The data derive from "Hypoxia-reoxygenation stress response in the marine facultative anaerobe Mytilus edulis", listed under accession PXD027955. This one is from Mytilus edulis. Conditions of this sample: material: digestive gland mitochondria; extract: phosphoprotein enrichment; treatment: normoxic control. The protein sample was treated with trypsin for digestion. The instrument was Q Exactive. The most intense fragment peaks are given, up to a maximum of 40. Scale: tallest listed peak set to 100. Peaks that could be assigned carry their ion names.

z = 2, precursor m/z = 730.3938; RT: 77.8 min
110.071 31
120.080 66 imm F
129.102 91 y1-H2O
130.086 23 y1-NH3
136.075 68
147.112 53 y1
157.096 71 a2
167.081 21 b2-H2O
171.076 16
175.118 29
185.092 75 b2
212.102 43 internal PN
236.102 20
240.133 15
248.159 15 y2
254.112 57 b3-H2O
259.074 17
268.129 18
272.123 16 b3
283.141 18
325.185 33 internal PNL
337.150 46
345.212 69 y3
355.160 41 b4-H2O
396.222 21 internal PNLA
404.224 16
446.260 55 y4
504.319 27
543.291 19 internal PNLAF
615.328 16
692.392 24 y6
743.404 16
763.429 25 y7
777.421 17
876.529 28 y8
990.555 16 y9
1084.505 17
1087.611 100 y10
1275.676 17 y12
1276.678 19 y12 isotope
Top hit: SPSTPNLAFVTPTK, confident
Monoisotopic mass: 1458.7718 Da
Precursor error: +0.8 ppm
Intensity explained: 72%
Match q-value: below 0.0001
Protein: Uncharacterized protein (MEDL_36037, A0A8S3SQ16)
Position in protein: 712-725
Protein's organism: Mytilus edulis
Measured neutral mass: 1458.773 Da
Residues whose order the peaks leave open: S1-P2, F9-V10